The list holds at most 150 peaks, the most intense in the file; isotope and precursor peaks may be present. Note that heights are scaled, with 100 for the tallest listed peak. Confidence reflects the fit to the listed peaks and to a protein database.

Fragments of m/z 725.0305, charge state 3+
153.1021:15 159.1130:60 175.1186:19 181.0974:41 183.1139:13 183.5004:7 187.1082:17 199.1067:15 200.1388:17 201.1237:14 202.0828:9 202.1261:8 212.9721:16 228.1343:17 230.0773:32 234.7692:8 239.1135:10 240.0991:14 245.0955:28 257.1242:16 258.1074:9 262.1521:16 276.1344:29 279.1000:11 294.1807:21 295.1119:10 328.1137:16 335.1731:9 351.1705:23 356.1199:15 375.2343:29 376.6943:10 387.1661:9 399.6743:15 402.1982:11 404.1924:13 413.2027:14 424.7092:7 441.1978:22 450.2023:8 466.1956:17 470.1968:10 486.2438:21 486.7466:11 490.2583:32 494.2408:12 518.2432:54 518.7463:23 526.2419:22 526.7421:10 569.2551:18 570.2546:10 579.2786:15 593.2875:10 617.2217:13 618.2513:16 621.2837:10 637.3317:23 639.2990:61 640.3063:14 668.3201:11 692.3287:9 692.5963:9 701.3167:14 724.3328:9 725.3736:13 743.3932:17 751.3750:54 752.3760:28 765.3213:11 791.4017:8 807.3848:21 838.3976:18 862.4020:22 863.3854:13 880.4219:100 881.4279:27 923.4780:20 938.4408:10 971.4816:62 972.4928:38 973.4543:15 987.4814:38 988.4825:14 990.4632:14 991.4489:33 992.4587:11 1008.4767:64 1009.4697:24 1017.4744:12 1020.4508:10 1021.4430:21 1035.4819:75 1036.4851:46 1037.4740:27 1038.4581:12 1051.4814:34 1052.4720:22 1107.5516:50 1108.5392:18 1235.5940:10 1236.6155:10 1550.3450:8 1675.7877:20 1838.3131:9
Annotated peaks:
y(1) +R 175.1186
y(2) +S 262.1521
y(3) +L 375.2343
y(4) +D 490.2583
y(5) +F 637.3317
y(6) +N 751.3750
y(7) +E 880.4219
y(8) +Q 1008.4767
y(9) +V 1107.5516
y(10) +Q 1235.5940
y(14) 1675.7877
y(14)++ 838.3976
b(2) +SV 187.1082
y(7)-H2O 862.4020
y(7)-NH3 863.3854
y(8)-H2O 990.4632
y(8)-NH3 991.4489
b(8)-H2O 807.3848
a(2) 159.1130
internal PDD 328.1137
internal LPDD 441.1978
internal PDDIQ 569.2551
internal PTLPDD 639.2990
internal PDDIQ isotope 570.2546
internal PTLPDD isotope 640.3063
y(6) isotope 752.3760
y(7) isotope 881.4279
y(8)-NH3 isotope 992.4587
Ranking: {"SVPTLPDDIQVQENFDLSR": 0.99}
Theoretical neutral mass: 2172.0699 Da | Precursor mass error: -0.1 ppm | Matched intensity: 38% | Backbone bonds with an ion: 12 of 18 | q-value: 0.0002 | Precursor neutral mass: 2172.070 Da | Cleavage: one end was not made by the enzyme | Order not shown by the fragments: S1-V2, P3-L5, P6-I9

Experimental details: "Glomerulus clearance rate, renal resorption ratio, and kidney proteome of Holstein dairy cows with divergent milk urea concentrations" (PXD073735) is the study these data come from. Biological source: Bos taurus. Recorded for this sample: strain: German Holstein; material: kidney cortex and medulla; medium: total mixed ration, 15% crude protein. Digestion enzyme: trypsin. Note that the instrument was Q Exactive HF.